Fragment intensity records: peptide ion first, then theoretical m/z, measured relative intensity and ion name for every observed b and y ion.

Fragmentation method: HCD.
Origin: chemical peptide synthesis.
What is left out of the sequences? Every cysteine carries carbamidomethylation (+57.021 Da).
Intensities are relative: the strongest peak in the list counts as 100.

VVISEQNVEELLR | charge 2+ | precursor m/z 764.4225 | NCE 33
175.119 14 y1+
199.144 86 b2+
288.203 9 y2+
312.228 11 b3+
399.260 4 b4+
401.287 11 y3+
500.775 3 y8++
528.303 1 b5+
530.330 16 y4+
608.812 2 y10++
656.361 2 b6+
659.372 37 y5+
665.354 3 y11++
758.441 17 y6+
770.404 2 b7+
869.473 2 b8+
872.484 36 y7+
1000.542 38 y8+
1129.585 29 y9+
1216.617 100 y10+
1329.701 47 y11+
1428.769 2 y12+

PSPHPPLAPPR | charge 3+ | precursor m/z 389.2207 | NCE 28
175.119 7 y1+
185.092 11 b2+
185.116 3 y3++
210.106 3 b4++
258.632 2 b5++
272.172 3 y2+
325.703 30 y6++
363.700 4 b7++
369.224 18 y3+
374.229 100 y7++
399.219 3 b8++
419.204 27 b4+
440.262 21 y4+
442.759 22 y8++
491.285 10 y9++
516.257 3 b5+
534.801 13 y10++
553.346 14 y5+
650.398 32 y6+
747.451 42 y7+

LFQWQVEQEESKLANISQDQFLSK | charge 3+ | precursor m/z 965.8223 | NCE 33
147.113 14 y1+
234.145 46 y2+
261.160 54 b2+
347.229 36 y3+
389.218 88 b3+
494.297 31 y4+
575.298 20 b4+
622.356 30 y5+
703.356 11 b5+
737.383 28 y6+
746.412 3 y13++
789.928 10 y14++
802.425 15 b6+
823.415 4 b13++
854.449 5 y15++
865.441 20 y7+
918.971 9 y16++
931.467 4 b7+
952.473 100 y8+
972.497 5 b16++
983.000 9 y17++
1047.521 22 y18++
1065.557 26 y9+
1097.055 25 y19++
1161.085 9 y20++
1179.600 35 y10+
1250.638 43 y11+
1254.124 22 y21++
1363.722 31 y12+
1491.817 8 y13+
1578.849 10 y14+
1707.891 5 y15+

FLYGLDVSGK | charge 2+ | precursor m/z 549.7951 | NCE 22
147.113 1 y1+
204.134 1 y2+
261.160 59 b2+
291.166 3 y3+
390.235 2 y4+
419.719 14 y8++
424.223 7 b3+
476.261 3 y9++
481.245 2 b4+
505.262 5 y5+
594.329 1 b5+
618.346 4 y6+
675.367 26 y7+
709.356 1 b6+
808.424 1 b7+
838.430 100 y8+
895.456 1 b8+
951.515 4 y9+

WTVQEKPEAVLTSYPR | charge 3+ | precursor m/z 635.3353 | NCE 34
175.119 30 y1+
272.172 18 y2+
288.134 25 b2+
312.161 5 y5++
387.203 4 b3+
435.229 16 b7++
435.235 16 y3+
522.267 55 y4+
535.269 5 b9++
566.803 10 y10++
623.315 100 y5+
630.851 7 y11++
644.304 6 b5+
736.399 71 y6+
759.402 5 y13++
808.936 10 y14++
835.467 20 y7+
859.460 6 y15++
906.504 23 y8+
1035.547 8 y9+
1069.531 8 b9+
1132.600 96 y10+
1260.695 7 y11+

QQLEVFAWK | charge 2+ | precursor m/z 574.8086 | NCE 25
147.113 28 y1+
257.124 25 b2+
276.152 1 y4++
325.687 1 y5++
333.192 38 y2+
370.208 5 b3+
390.208 1 y6++
404.229 37 y3+
446.750 21 y7++
499.251 1 b4+
510.779 2 y8++
551.298 100 y4+
598.320 1 b5+
650.366 67 y5+
745.388 1 b6+
779.409 58 y6+
816.425 1 b7+
892.493 57 y7+
1002.504 1 b8+
1020.551 3 y8+

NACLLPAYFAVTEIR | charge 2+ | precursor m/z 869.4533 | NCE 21
175.119 1 y1+
186.087 1 b2+
288.203 1 y2+
346.118 12 b3+
417.246 1 y3+
459.202 27 b4+
518.293 3 y4+
572.286 43 b5+
583.814 2 y10++
617.362 1 y5+
640.356 2 y11++
669.339 1 b6+
688.399 2 y6+
740.376 1 b7+
776.913 5 y13++
812.432 1 y14++
835.467 3 y7+
903.439 2 b8+
998.531 2 y8+
1050.508 1 b9+
1069.568 1 y9+
1121.545 2 b10+
1166.620 100 y10+
1220.613 1 b11+
1279.704 14 y11+
1321.661 1 b12+
1392.789 5 y12+
1450.703 1 b13+
1552.819 1 y13+
1563.788 1 b14+

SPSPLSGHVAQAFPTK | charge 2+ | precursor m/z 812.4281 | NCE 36
147.113 22 y1+
185.092 41 b2+
248.160 24 y2+
272.124 15 b3+
345.213 100 y3+
369.177 5 b4+
382.190 3 b8++
431.725 3 b9++
467.243 1 b10++
482.261 5 b5+
499.775 1 y9++
531.272 4 b11++
563.319 14 y5+
566.791 3 b12++
569.293 1 b6+
571.801 6 y11++
628.343 1 y12++
676.870 20 y13++
691.377 7 y6+
720.386 4 y14++
762.414 25 y7+
763.373 12 b8+
861.483 28 y8+
862.442 16 b9+
933.479 7 b10+
998.542 8 y9+
1055.563 11 y10+
1061.537 5 b11+
1132.575 11 b12+
1142.595 15 y11+
1255.679 5 y12+
1279.643 6 b13+
1352.732 6 y13+
1439.764 5 y14+

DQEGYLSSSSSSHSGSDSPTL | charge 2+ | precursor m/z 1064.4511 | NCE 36
132.102 2 y1+
233.150 23 y2+
244.093 100 b2+
330.202 76 y3+
373.135 34 b3+
417.234 12 y4+
430.157 45 b4+
593.220 24 b5+
619.293 2 y6+
676.315 2 y7+
706.304 8 b6+
763.347 7 y8+
793.336 3 b7+
856.338 2 b17++
900.406 16 y9+
987.438 9 y10+
1074.470 7 y11+
1161.502 10 y12+
1248.534 9 y13+
1335.566 11 y14+
1422.598 14 y15+
1535.682 1 y16+